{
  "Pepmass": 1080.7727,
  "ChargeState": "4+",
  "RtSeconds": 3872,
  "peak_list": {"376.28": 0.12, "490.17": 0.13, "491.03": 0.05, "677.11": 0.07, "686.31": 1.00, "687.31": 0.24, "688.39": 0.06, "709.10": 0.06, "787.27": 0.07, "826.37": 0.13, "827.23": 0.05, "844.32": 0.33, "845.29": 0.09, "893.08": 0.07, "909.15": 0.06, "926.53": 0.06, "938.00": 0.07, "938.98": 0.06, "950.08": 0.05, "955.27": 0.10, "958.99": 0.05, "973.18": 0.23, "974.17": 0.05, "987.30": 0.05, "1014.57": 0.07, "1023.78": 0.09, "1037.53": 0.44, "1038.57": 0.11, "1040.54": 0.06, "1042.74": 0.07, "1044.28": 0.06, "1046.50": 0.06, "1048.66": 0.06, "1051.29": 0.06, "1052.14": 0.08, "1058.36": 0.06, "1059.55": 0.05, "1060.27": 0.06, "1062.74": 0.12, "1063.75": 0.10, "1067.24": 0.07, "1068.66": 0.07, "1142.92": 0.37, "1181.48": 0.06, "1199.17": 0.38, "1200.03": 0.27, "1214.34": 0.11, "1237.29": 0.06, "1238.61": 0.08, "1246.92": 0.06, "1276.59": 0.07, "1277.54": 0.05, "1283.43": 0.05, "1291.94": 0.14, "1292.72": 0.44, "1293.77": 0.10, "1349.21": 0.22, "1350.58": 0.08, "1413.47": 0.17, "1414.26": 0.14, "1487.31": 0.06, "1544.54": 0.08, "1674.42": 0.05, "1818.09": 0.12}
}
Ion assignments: 686.31 (y4) | 1037.53 (b15²⁺) | 1199.17 (b18²⁺) | 1142.92 (b17²⁺) | 844.32 (y6) | 973.18 (y7 or b14²⁺) | 1413.47 (b21²⁺) | 1291.94 (b19²⁺) | 826.37 (y6-H2O) | 490.17 (y2) | 376.28 (y1) | 955.27 (y7-H2O) | 845.29 (y6 M+1) | 787.27 (y5) | 1060.27 (y8) | 827.23 (y6-H2O M+1) | 491.03 (y2 M+1)
Candidate: [+229.1629]-FQELSWDHTSPEEEEPILWLEFDGDSEGTPVNK[+229.1629] as its M+1 isotope, probability 25%; alternatively [+229.1629]-FQ[+0.9840]ELSWDHTSPEEEEPILWLEFDGDSEGTPVNK[+229.1629], probability 20%

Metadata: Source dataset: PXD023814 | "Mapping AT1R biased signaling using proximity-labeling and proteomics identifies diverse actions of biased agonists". The sample material stems from Homo sapiens. The peptides result from digestion with trypsin. Fragmentation method: CID. Expect fragment mass errors of up to 0.5 m/z.